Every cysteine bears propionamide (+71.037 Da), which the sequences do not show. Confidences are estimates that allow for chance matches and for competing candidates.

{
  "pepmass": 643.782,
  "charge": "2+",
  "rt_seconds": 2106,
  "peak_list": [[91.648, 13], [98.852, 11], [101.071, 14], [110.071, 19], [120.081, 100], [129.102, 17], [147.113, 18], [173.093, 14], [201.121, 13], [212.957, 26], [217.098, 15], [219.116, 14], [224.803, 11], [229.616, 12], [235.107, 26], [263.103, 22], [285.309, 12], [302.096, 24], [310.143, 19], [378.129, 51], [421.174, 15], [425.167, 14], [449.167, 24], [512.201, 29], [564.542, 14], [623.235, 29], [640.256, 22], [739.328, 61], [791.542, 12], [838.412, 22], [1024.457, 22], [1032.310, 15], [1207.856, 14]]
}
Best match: FDDAVVQSDM(diox)K (prob. 0.90)
Modifications: dioxidation on M10 | Theoretical neutral mass: 1285.5496 Da | Intensity explained: 68% | Backbone bonds with an ion: 9 of 10 | Protein match: Heat shock cognate 71 kDa protein (HSPA8, P19120) | Location: 78-88 | Protein's organism: Bos taurus | Precursor neutral mass: 1285.549 Da | Order taken from the database: F1-D2
Ion assignments: immonium Q 101.071, immonium F 120.081, y1-18 129.102, y1 147.113, a2 235.107, b2 263.103, internal DDA 302.096, y2 310.143, b3 378.129, a4 421.174, y3 425.167, b4 449.167, y4 512.201, y5-17 623.235, y5 640.256, y6 739.328, y9 1024.457

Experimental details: Species of origin: Bos taurus. Experimental condition: strain: German Holstein; material: kidney cortex and medulla; medium: total mixed ration, 15% crude protein. The digesting enzyme was trypsin. Instrument: Q Exactive HF.